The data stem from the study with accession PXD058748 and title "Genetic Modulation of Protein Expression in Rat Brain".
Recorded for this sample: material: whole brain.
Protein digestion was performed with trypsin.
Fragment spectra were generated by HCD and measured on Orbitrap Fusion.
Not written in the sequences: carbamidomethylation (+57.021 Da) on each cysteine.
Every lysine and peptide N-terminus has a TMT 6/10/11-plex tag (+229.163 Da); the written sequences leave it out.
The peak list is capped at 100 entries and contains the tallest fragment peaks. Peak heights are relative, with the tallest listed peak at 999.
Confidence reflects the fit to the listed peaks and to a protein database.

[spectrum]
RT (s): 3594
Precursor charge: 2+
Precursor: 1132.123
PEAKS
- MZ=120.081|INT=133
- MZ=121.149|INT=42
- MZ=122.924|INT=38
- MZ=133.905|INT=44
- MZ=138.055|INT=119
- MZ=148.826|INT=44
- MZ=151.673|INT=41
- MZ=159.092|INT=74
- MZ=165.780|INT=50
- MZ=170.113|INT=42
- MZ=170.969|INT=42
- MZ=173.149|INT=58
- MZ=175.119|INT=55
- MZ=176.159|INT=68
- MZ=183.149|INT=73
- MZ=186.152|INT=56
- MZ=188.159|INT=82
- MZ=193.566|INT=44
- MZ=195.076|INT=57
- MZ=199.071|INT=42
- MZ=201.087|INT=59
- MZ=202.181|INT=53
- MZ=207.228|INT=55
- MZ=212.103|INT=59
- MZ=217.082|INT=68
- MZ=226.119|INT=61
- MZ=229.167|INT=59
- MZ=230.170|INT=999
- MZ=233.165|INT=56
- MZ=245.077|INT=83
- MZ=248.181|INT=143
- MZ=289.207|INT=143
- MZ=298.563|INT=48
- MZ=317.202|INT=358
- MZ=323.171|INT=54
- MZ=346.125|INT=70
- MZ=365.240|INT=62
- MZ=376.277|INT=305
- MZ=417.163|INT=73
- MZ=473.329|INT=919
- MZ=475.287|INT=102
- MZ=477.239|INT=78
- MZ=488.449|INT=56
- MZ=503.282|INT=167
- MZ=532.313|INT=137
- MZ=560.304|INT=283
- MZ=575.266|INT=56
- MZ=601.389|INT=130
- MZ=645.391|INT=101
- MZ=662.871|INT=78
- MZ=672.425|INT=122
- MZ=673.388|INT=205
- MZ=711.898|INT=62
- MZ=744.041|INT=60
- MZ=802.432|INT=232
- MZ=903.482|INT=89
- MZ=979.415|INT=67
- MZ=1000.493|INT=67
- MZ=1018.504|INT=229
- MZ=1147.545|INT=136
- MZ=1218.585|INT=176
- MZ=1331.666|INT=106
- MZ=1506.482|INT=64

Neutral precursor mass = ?
The expression (m/z − 1.00728) × 2 evaluates to 2262.231 Da.

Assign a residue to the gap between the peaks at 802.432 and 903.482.
The gap comes to 101.050. The residue that fits is threonine (T), residue mass 101.048.

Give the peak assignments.
y1 +K = 376.277 | y2 +P = 473.329 | y4 +GA = 601.389 | y5 +A = 672.425 | b1 +S = 317.202 | b2 +W = 503.282 | b3 +G = 560.304 | b4 +L = 673.388 | b5 +E = 802.432 | b6 +T = 903.482 | b7 +D = 1018.504 | b8 +E = 1147.545 | b9 +A = 1218.585 | b10 +L = 1331.666 | b7-H2O = 1000.493 | a1 = 289.207 | a2 = 475.287 | a3 = 532.313 | a4 = 645.391 | int TD-H2O = 199.071 | int EA = 201.087 | int TD = 217.082 | int GAP = 226.119 | int DE = 245.077 | int ETD = 346.125 | int TDEA = 417.163 | F immonium = 120.081 | W immonium = 159.092 | whole tag = 230.170

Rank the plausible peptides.
SWGLETDEALFLAGAPK [almost certain, 99%]

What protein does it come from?
5'-nucleotidase, cytosolic IA (Nt5c1a, A0A8I5ZYY7), residues 387 to 403.

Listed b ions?
b1, b2, b3, b4, b5, b6, b7, b8, b9 and b10.

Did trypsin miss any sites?
None.

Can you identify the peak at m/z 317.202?
Identity of m/z 317.202: b1 - the first residue (S), charge 1+.